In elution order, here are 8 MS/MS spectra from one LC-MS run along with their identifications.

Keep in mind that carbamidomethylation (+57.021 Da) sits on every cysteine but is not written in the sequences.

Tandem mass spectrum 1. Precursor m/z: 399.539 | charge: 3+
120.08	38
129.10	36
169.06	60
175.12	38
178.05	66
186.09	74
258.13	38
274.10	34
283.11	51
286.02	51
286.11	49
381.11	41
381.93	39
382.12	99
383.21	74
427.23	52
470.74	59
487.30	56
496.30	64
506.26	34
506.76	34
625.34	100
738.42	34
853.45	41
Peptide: GQASDIEIHAR (99%)
PTMs: none
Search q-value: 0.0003
Order taken from the database: G1-Q2, H9-A10
Assignments:
120.08	38	unknown
129.10	36	unknown
169.06	60	b2-NH3
175.12	38	y1
178.05	66	unknown
186.09	74	b2
258.13	38	unknown
274.10	34	int(ASD)
283.11	51	unknown
286.02	51	unknown
286.11	49	unknown
381.11	41	unknown
381.93	39	unknown
382.12	99	unknown
383.21	74	y3
427.23	52	y7^2
470.74	59	y8^2
487.30	56	unknown
496.30	64	y4
506.26	34	y9^2
506.76	34	y9^2 iso1
625.34	100	y5
738.42	34	y6
853.45	41	y7

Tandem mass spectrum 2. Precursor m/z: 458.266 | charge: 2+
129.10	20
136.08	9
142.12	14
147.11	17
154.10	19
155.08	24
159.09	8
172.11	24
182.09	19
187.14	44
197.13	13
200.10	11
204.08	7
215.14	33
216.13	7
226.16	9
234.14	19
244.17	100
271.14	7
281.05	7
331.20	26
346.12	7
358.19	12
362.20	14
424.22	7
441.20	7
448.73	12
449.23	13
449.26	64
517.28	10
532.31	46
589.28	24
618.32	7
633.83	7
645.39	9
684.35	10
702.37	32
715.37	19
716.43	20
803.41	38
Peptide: QAALGLGASK (99%)
PTMs: none
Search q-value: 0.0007
Order taken from the database: Q1-A2, G5-L6, G7-A8
Assignments:
129.10	20	y1-H2O
136.08	9	unknown
142.12	14	unknown
147.11	17	y1
154.10	19	unknown
155.08	24	unknown
159.09	8	unknown
172.11	24	a2
182.09	19	b2-H2O
187.14	44	unknown
197.13	13	unknown
200.10	11	b2
204.08	7	unknown
215.14	33	unknown
216.13	7	y2-H2O
226.16	9	unknown
234.14	19	y2
244.17	100	unknown
271.14	7	b3
281.05	7	unknown
331.20	26	unknown
346.12	7	unknown
358.19	12	unknown
362.20	14	y4
424.22	7	b5-NH3
441.20	7	unknown
448.73	12	unknown
449.23	13	unknown
449.26	64	prec-H2O^2
517.28	10	unknown
532.31	46	y6
589.28	24	unknown
618.32	7	unknown
633.83	7	unknown
645.39	9	y7
684.35	10	unknown
702.37	32	unknown
715.37	19	unknown
716.43	20	y8
803.41	38	unknown
Further peaks fit a co-eluting peptide: QAPTWPSK, 2+, precursor 457.74. Ions: 331.20: y3, 517.28: y4, 618.32: y5, 715.37: y6

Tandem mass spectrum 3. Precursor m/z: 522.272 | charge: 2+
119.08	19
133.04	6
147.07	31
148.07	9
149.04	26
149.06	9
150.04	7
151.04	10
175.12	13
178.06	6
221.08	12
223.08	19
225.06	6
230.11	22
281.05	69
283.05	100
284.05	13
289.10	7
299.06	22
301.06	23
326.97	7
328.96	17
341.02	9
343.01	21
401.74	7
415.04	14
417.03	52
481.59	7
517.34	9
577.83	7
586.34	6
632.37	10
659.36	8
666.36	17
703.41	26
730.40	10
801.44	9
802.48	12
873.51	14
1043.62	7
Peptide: NQAAWQGLR (90%)
PTMs: none
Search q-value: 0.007
Order taken from the database: N1-Q2, W5-L8
Assignments:
119.08	19	unknown
133.04	6	unknown
147.07	31	unknown
148.07	9	unknown
149.04	26	unknown
149.06	9	unknown
150.04	7	unknown
151.04	10	unknown
175.12	13	y1
178.06	6	unknown
221.08	12	unknown
223.08	19	unknown
225.06	6	unknown
230.11	22	unknown
281.05	69	unknown
283.05	100	unknown
284.05	13	unknown
289.10	7	unknown
299.06	22	unknown
301.06	23	unknown
326.97	7	unknown
328.96	17	unknown
341.02	9	unknown
343.01	21	unknown
401.74	7	unknown
415.04	14	unknown
417.03	52	unknown
481.59	7	unknown
517.34	9	unknown
577.83	7	unknown
586.34	6	unknown
632.37	10	unknown
659.36	8	y5
666.36	17	unknown
703.41	26	unknown
730.40	10	y6
801.44	9	y7
802.48	12	unknown
873.51	14	unknown
1043.62	7	unknown

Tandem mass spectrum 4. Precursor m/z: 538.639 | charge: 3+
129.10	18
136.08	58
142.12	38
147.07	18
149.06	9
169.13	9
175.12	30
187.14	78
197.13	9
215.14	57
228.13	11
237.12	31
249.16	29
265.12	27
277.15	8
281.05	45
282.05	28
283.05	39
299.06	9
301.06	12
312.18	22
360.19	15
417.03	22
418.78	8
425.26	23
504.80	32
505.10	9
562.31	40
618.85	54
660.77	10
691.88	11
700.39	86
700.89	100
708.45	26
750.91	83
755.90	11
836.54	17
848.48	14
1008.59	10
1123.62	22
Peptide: ITYIDGDKGILLHR (99%)
PTMs: none
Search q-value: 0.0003
Order taken from the database: G6-D7, G9-L11
Assignments:
129.10	18	unknown
136.08	58	Y immonium
142.12	38	unknown
147.07	18	unknown
149.06	9	unknown
169.13	9	unknown
175.12	30	y1
187.14	78	a2
197.13	9	b2-H2O
215.14	57	b2
228.13	11	unknown
237.12	31	int(TY-CO)
249.16	29	int(YI-CO)
265.12	27	int(TY)
277.15	8	int(YI)
281.05	45	unknown
282.05	28	unknown
283.05	39	unknown
299.06	9	unknown
301.06	12	unknown
312.18	22	y2
360.19	15	b3-H2O
417.03	22	unknown
418.78	8	y7^2
425.26	23	y3
504.80	32	y9^2
505.10	9	unknown
562.31	40	y10^2
618.85	54	y11^2
660.77	10	unknown
691.88	11	unknown
700.39	86	y12^2
700.89	100	y12^2 iso1
708.45	26	y6
750.91	83	y13^2
755.90	11	unknown
836.54	17	y7
848.48	14	unknown
1008.59	10	y9
1123.62	22	y10

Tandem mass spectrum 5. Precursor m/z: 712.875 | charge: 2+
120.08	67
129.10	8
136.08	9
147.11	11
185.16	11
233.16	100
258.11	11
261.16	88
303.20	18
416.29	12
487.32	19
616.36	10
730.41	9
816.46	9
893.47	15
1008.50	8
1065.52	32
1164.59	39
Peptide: FLVGDYNEAIGVK (99%)
PTMs: none
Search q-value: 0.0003
Order taken from the database: F1-L2, G11-V12
Assignments:
120.08	67	F immonium
129.10	8	y1-H2O
136.08	9	Y immonium
147.11	11	y1
185.16	11	unknown
233.16	100	a2
258.11	11	unknown
261.16	88	b2
303.20	18	y3
416.29	12	y4
487.32	19	y5
616.36	10	y6
730.41	9	y7
816.46	9	unknown
893.47	15	y8
1008.50	8	y9
1065.52	32	y10
1164.59	39	y11

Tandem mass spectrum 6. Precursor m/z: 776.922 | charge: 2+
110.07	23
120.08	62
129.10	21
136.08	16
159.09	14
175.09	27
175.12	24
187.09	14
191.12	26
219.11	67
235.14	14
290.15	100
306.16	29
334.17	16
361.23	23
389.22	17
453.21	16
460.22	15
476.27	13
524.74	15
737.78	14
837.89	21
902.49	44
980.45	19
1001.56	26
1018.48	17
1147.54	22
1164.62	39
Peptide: AFAVYVGQQLDITK (90%)
PTMs: none
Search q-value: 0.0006
Order taken from the database: A1-F2, G7-L10, D11-K14
Assignments:
110.07	23	unknown
120.08	62	F immonium
129.10	21	y1-H2O
136.08	16	Y immonium
159.09	14	unknown
175.09	27	unknown
175.12	24	unknown
187.09	14	unknown
191.12	26	a2
219.11	67	b2
235.14	14	unknown
290.15	100	b3
306.16	29	unknown
334.17	16	int(AVY)
361.23	23	a4
389.22	17	b4
453.21	16	unknown
460.22	15	unknown
476.27	13	y4
524.74	15	unknown
737.78	14	unknown
837.89	21	unknown
902.49	44	y8
980.45	19	unknown
1001.56	26	y9
1018.48	17	unknown
1147.54	22	unknown
1164.62	39	y10

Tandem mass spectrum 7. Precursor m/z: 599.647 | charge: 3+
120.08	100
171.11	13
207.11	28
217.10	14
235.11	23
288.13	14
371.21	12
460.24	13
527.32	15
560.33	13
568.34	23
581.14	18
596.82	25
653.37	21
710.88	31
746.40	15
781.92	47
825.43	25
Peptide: FSAADIAFTSDLINRR (90%)
PTMs: none
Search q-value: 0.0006
Order taken from the database: A7-R16
Assignments:
120.08	100	F immonium
171.11	13	unknown
207.11	28	a2
217.10	14	b2-H2O
235.11	23	b2
288.13	14	b3-H2O
371.21	12	unknown
460.24	13	unknown
527.32	15	unknown
560.33	13	unknown
568.34	23	unknown
581.14	18	unknown
596.82	25	y10^2
653.37	21	y11^2
710.88	31	y12^2
746.40	15	y13^2
781.92	47	y14^2
825.43	25	y15^2

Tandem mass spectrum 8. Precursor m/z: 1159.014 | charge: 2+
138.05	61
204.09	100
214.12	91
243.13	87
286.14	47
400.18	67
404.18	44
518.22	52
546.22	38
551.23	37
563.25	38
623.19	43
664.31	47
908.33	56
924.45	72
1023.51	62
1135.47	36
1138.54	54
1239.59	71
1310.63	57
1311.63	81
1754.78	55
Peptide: ADVNYDDDVATDVKFDCIEL (90%)
PTMs: only the fixed ones
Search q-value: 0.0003
Order taken from the database: A1-V3, K14-L20
Assignments:
138.05	61	unknown
204.09	100	unknown
214.12	91	int(VN)
243.13	87	y2-H2O
286.14	47	b3
400.18	67	b4
404.18	44	unknown
518.22	52	unknown
546.22	38	b5-NH3
551.23	37	int(KFDC)
563.25	38	b5
623.19	43	unknown
664.31	47	unknown
908.33	56	b8
924.45	72	y7
1023.51	62	y8
1135.47	36	unknown
1138.54	54	y9
1239.59	71	y10
1310.63	57	y11
1311.63	81	y11 iso1
1754.78	55	y15

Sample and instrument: Recorded for this sample: material: biological traces on historical clothing; extract: SDS-PAGE single band, trypsin digest. The protease here was trypsin. What were the spectra measured on? Orbitrap Astral.